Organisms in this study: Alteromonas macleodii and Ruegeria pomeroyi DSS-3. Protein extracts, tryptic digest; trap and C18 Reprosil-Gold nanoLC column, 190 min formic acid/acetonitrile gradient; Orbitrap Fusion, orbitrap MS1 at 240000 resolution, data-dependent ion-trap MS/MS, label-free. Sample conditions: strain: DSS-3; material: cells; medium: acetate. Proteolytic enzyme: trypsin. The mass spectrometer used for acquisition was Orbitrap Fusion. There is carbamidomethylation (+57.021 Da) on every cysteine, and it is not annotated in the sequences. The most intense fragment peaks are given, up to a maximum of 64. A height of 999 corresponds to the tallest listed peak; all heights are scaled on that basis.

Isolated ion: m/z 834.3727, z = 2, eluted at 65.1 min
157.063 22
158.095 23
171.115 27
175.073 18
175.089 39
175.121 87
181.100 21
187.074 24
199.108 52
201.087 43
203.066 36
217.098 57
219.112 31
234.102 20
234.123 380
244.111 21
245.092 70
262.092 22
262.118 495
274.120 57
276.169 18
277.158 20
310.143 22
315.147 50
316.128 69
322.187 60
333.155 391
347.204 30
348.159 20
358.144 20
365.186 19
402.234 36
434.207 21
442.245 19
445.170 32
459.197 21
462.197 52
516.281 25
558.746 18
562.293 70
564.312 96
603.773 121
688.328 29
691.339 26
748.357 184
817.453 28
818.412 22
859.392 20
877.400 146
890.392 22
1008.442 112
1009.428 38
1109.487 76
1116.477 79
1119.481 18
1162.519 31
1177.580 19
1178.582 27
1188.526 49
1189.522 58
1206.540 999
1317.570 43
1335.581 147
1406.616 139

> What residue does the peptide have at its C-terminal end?
R, arginine.

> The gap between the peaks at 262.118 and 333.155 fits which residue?
Peak-to-peak difference 71.037; matches alanine (A), residue mass 71.037.

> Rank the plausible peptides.
* NFAEPTMEGETNATR, probability 99%

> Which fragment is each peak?
y1-NH3 158.10
y1 175.12
internal-PT 199.11
internal-AE 201.09
internal-FA 219.11
a2 234.12
b2-H2O 244.11
b2-NH3 245.09
b2 262.12
y2 276.17
b3-H2O 315.15
b3-NH3 316.13
b3 333.16
y3 347.20
b4-NH3 445.17
b4 462.20
y5 562.29
y11++ 603.77
y6 691.34
y7 748.36
y8-H2O 859.39
y8 877.40
y9 1008.44
y10 1109.49
y11-H2O 1188.53
y11-NH3 1189.52
y11 1206.54
y12-H2O 1317.57
y12 1335.58
y13 1406.62

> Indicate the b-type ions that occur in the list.
b2, b3 and b4.